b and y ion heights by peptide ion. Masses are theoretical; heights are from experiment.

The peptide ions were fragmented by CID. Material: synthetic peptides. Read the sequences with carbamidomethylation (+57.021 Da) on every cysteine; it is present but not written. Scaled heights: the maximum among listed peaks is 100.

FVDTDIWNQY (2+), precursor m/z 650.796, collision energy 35
[247.144, 2] b2 / [310.140, 11] y2 / [362.171, 4] b3 / [424.183, 23] y3 / [463.219, 5] b4
[578.246, 15] b5 / [610.262, 84] y4 / [691.330, 100] b6 / [723.346, 9] y5 / [838.373, 3] y6
[877.409, 29] b7 / [939.421, 1] y7 / [991.452, 13] b8 / [1054.448, 1] y8 / [1119.510, 21] b9
[1153.516, 1] y9

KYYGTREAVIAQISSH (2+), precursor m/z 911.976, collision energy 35
[292.166, 1] b2 / [330.141, 26] y3 / [443.225, 21] y4 / [455.229, 2] b3 / [463.259, 1] y9^2+
[512.250, 4] b4 / [534.777, 4] b9^2+ / [571.283, 11] y5 / [591.319, 4] b10^2+ / [613.298, 2] b5
[626.838, 5] b11^2+ / [642.321, 63] y6 / [656.354, 1] y12^2+ / [684.865, 3] y13^2+ / [690.867, 39] b12^2+
[747.409, 31] b13^2+ / [755.405, 46] y7 / [766.397, 23] y14^2+ / [769.399, 10] b6 / [790.925, 30] b14^2+
[834.441, 49] b15^2+ / [847.928, 54] y15^2+ / [854.473, 12] y8 / [898.442, 10] b7 / [925.510, 4] y9
[969.479, 20] b8 / [1054.553, 4] y10 / [1068.547, 63] b9 / [1181.631, 100] b10 / [1210.654, 4] y11
[1252.668, 54] b11 / [1311.702, 5] y12 / [1368.723, 8] y13 / [1380.727, 49] b12 / [1493.811, 74] b13
[1531.786, 5] y14 / [1580.843, 22] b14 / [1667.875, 29] b15 / [1694.850, 2] y15

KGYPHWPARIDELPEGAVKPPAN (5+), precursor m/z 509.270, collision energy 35
[175.097, 1] b3^2+ / [186.124, 1] b2 / [195.104, 1] b5^3+ / [204.098, 1] y2 / [263.653, 1] y5^2+
[289.482, 1] b7^3+ / [292.153, 1] b5^2+ / [301.151, 1] y3 / [313.161, 8] b8^3+ / [313.187, 8] y6^2+
[348.706, 2] y7^2+ / [349.187, 1] b3 / [377.216, 5] y8^2+ / [385.193, 2] b6^2+ / [398.203, 5] y4
[433.719, 1] b7^2+ / [441.232, 2] b11^3+ / [441.738, 2] y9^2+ / [446.240, 1] b4 / [469.238, 2] b8^2+
[484.246, 1] b12^3+ / [490.264, 4] y10^2+ / [521.940, 8] b13^3+ / [526.298, 17] y5 / [535.958, 1] y15^3+
[547.288, 1] b9^2+ / [554.291, 2] b14^3+ / [559.637, 1] y16^3+ / [583.299, 1] b5 / [591.988, 3] y17^3+
[597.306, 22] b15^3+ / [603.830, 100] b10^2+ / [611.327, 2] y12^2+ / [625.367, 15] y6 / [639.992, 15] b17^3+
[654.014, 2] y18^3+ / [661.344, 1] b11^2+ / [668.841, 1] y13^2+ / [673.015, 4] b18^3+ / [696.404, 2] y7
[699.701, 1] y19^3+ / [715.713, 1] b19^3+ / [725.383, 1] y14^2+ / [725.865, 1] b12^2+ / [732.052, 1] y20^3+
[748.064, 2] b20^3+ / [753.425, 2] y8 / [769.378, 1] b6 / [780.415, 1] b21^3+ / [782.407, 9] b13^2+
[786.406, 1] y21^3+ / [803.433, 1] y15^2+ / [804.094, 1] b22^3+ / [805.413, 1] y22^3+ / [866.431, 1] b7
[882.468, 1] y9 / [887.478, 1] y17^2+ / [895.455, 1] b15^2+ / [923.965, 7] b16^2+ / [937.468, 1] b8
[959.484, 3] b17^2+ / [979.521, 1] y10 / [980.518, 1] y18^2+ / [1009.018, 1] b18^2+ / [1073.066, 1] b19^2+

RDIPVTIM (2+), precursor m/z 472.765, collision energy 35
[150.058, 18] y1 / [263.142, 32] y2 / [272.135, 1] b2 / [291.174, 1] b5^2+ / [341.698, 11] b6^2+
[364.190, 10] y3 / [385.219, 10] b3 / [398.240, 100] b7^2+ / [463.258, 83] y4 / [482.272, 1] b4
[560.311, 10] y5 / [581.341, 17] b5 / [673.395, 1] y6 / [682.388, 55] b6 / [788.422, 1] y7
[795.472, 85] b7

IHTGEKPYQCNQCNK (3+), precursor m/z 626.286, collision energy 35
[205.113, 1] b4^2+ / [211.097, 1] y3^2+ / [251.150, 28] b2 / [261.156, 1] y2 / [275.126, 1] y4^2+
[332.148, 1] y5^2+ / [352.198, 4] b3 / [409.219, 1] b4 / [421.186, 1] y3 / [463.740, 1] b8^2+
[476.192, 1] y7^2+ / [527.769, 1] b9^2+ / [538.262, 1] b5 / [549.245, 1] y4 / [557.724, 1] y8^2+
[606.250, 6] y9^2+ / [607.785, 1] b10^2+ / [663.288, 1] y5 / [664.806, 1] b11^2+ / [666.357, 1] b6
[728.836, 1] b12^2+ / [734.819, 1] y11^2+ / [763.330, 31] y12^2+ / [763.410, 31] b7 / [808.851, 1] b13^2+
[813.854, 100] y13^2+ / [823.319, 3] y6 / [882.383, 1] y14^2+ / [926.473, 1] b8 / [951.377, 1] y7
[1114.440, 1] y8 / [1211.493, 3] y9 / [1339.588, 1] y10

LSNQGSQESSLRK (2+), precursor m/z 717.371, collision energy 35
[201.123, 1] b2 / [303.214, 10] y2 / [315.166, 3] b3 / [360.206, 1] y6^2+ / [416.298, 6] y3
[424.235, 1] y7^2+ / [443.225, 10] b4 / [496.262, 3] y9^2+ / [500.246, 5] b5 / [503.330, 19] y4
[560.291, 18] y10^2+ / [587.278, 5] b6 / [590.362, 55] y5 / [617.313, 100] y11^2+ / [644.318, 14] b12^2+
[660.829, 80] y12^2+ / [719.405, 2] y6 / [844.380, 7] b8 / [847.463, 24] y7 / [931.412, 3] b9
[934.495, 31] y8 / [991.517, 90] y9 / [1018.444, 1] b10 / [1119.575, 16] y10 / [1131.528, 3] b11
[1233.618, 5] y11 / [1287.629, 13] b12 / [1320.650, 1] y12